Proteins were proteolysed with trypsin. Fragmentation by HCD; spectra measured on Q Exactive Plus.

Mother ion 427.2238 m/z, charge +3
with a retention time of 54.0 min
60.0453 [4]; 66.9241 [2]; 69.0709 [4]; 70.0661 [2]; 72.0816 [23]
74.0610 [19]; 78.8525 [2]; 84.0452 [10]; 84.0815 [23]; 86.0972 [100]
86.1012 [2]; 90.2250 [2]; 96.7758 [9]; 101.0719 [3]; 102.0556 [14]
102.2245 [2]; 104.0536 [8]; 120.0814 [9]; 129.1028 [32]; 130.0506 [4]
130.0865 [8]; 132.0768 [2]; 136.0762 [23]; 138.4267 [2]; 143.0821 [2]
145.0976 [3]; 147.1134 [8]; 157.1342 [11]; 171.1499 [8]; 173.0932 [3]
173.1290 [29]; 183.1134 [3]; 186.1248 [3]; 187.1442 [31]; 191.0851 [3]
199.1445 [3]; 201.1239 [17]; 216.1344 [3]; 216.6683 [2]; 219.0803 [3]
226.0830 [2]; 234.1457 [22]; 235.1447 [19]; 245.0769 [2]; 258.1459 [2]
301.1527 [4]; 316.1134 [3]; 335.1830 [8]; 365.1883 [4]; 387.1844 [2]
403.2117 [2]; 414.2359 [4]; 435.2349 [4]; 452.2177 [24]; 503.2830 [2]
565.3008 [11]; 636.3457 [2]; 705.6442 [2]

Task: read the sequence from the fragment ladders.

From precursor m/z 427.2238 and charge 3+, the neutral mass comes to 1278.650 Da.

In the y series, reading runs from the C-terminus and begins at water plus a proton (19.018):
y1 147.1134: +128.0956 = K
y2 234.1457: +87.0323 = S
y3 365.1883: +131.0426 = M
y4 452.2177: +87.0294 = S
y5 565.3008: +113.0831 = L/I
y6 636.3457: +71.0449 = A
Step from the final y ion to the whole peptide (MH+): 643.31 = unidentified residues

b ions, from the N-terminus, starting at a proton (1.007):
b2 186.1248: +185.1175 = a gap consistent with G + K
b3 301.1527: +115.0279 = D
b4 414.2359: +113.0832 = L/I

The complement of y 636.3457 lies 230.08 from b 414.2359: a gap consistent with E + T

What the steps support is <gap 185.1175>DL<gap 230.08>ALSMSK; they leave the rest open. L = Leu or Ile.

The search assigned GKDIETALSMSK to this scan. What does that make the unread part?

185.1175 = GK (calculated 185.116)
230.08 = ET (calculated 230.090)
Calculated mass 1278.649 Da; observed 1278.650 Da.

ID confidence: very high
Identified fragments:
60.0453  Imm-S
74.0610  y_1^2+
84.0452  Imm-E-H2O
84.0815  Imm-K-NH3
86.0972  Imm-L/I
102.0556  Imm-E
104.0536  Imm-M
129.1028  y_1-H2O
130.0865  y_1-NH3
147.1134  y_1
186.1248  b_2
216.1344  y_2-H2O
234.1457  y_2
301.1527  b_3
365.1883  y_3
414.2359  b_4
452.2177  y_4
565.3008  y_5
636.3457  y_6